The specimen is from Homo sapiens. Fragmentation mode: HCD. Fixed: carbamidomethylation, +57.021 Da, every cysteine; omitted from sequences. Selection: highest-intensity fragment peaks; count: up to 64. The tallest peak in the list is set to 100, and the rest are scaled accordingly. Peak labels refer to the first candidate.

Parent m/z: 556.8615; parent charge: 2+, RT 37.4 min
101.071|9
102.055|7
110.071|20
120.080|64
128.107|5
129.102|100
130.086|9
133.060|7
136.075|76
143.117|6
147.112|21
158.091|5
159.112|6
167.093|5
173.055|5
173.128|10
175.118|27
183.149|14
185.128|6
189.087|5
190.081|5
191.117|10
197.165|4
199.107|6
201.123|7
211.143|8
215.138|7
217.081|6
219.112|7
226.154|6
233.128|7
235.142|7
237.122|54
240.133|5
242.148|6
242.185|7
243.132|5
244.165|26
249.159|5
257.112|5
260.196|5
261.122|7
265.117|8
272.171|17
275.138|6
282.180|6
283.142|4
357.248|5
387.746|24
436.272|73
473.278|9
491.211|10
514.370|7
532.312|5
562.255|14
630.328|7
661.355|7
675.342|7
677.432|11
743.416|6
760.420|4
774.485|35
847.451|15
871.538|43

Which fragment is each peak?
{"175.118": "y1", "514.370": "y4", "677.432": "y5", "774.485": "y6", "387.746": "y6²⁺", "871.538": "y7", "436.272": "y7²⁺", "242.185": "b2", "158.091": "y1-NH3", "136.075": "immonium Y"}

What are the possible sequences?
KLPPYIILR
Conf.: firm, 99%

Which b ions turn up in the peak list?
b2.

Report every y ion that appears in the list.
y1, y4, y5, y6 and y7.